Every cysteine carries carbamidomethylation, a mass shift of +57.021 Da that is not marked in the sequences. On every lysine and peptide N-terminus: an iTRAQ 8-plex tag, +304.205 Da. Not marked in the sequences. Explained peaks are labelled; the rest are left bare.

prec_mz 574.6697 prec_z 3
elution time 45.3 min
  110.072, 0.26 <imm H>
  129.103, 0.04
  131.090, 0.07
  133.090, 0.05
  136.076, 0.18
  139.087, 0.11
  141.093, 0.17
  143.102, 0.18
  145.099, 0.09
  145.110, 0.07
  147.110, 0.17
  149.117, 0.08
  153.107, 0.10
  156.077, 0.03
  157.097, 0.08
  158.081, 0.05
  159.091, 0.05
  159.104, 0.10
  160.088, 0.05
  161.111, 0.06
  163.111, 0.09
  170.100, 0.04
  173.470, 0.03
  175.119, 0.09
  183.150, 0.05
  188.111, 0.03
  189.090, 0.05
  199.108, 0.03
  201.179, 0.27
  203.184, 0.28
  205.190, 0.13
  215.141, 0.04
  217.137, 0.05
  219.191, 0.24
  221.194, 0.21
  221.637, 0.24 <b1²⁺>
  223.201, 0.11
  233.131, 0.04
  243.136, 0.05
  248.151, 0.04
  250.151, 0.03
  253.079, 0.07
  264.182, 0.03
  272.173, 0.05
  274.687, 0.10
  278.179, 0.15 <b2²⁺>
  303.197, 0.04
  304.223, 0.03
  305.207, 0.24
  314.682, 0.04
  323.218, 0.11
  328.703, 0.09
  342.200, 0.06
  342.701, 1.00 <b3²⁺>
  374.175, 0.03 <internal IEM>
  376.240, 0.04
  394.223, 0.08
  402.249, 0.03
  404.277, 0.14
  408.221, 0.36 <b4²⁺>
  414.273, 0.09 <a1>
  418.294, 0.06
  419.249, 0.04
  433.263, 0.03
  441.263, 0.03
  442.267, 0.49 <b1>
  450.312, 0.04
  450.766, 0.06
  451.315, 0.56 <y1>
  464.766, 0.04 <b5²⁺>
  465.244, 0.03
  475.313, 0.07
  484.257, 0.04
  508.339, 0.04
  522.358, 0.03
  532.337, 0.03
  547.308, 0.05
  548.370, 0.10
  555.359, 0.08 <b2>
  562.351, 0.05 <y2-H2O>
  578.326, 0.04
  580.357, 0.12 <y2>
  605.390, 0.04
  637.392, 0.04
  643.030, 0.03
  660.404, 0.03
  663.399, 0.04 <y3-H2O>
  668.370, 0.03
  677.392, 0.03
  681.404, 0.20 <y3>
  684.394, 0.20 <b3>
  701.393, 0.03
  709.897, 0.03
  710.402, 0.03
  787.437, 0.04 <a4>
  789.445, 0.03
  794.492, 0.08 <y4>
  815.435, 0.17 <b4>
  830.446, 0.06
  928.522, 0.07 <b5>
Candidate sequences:
#1 HIEMILTEK (confidence 99%)
Mods: only the fixed ones
Theoretical neutral mass: 1721.0007 Da
Precursor mass error: -7.8 ppm
Matched intensity: 42%
Backbone bonds with an ion: 8 of 8
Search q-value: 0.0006
Cleavage: one end was not made by the enzyme
Residues whose order the peaks leave open: none

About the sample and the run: Sampled organism(s): Sus scrofa domesticus. Weaned piglets were fed a control diet (1.31% lysine), a lysine-deficient diet (0.83%), or a lysine-deficient diet followed by rescue with the control level, to test whether satellite cells and the mTORC1 pathway mediate lysine-driven muscle growth. Longissimus dorsi muscle from day 28 was analysed by 8-plex iTRAQ proteomics, with the three diet groups multiplexed in each run. Recorded for this sample: run type: fraction series; strain: Duroc x Landrace x Large White crossbred; material: longissimus dorsi skeletal muscle; multiplexed diets: control (1.31% lysine), lysine deficiency (0.83% lysine), lysine rescue, pooled reference; fraction: 14. Digestion of the proteins employed trypsin. The instrument in this experiment was Orbitrap Fusion; ions were fragmented by HCD.